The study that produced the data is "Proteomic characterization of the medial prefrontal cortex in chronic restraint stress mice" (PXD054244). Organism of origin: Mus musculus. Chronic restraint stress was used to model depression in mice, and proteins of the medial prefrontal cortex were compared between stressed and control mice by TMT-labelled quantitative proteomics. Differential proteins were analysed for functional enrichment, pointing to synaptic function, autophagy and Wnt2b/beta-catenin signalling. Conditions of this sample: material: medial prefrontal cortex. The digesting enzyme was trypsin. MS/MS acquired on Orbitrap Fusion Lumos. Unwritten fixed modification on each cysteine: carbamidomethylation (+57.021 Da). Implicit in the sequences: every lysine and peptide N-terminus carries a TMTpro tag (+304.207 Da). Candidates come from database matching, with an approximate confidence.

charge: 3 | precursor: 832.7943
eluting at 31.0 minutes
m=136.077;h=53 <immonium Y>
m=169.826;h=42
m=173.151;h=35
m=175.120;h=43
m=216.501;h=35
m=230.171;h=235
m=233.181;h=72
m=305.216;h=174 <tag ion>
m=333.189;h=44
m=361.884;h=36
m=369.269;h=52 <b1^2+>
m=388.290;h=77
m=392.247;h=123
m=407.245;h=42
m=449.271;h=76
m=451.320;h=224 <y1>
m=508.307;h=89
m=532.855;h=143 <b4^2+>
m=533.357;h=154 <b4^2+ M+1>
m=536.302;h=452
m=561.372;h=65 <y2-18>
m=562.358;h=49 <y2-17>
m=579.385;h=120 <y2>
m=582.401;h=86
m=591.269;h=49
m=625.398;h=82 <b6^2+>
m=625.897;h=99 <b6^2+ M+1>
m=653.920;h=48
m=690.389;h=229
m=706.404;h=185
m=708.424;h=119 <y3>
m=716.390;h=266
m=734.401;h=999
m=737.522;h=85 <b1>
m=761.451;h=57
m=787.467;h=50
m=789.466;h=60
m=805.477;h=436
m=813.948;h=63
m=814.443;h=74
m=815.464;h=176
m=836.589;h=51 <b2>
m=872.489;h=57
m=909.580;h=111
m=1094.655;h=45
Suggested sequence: KVLDANTCDYEQK
How sure: 0.99
Modified residues: only the fixed ones; Molecular formula: C90[13C]21H181N21[15N]6O34S; Calculated mass: 2495.3512 Da; Explained intensity: 25%; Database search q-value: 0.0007; Protein's organism: Mus musculus; Observed mass: 2495.361 Da; Order not shown by the fragments: L3-D4, A5-N6, T7-Y10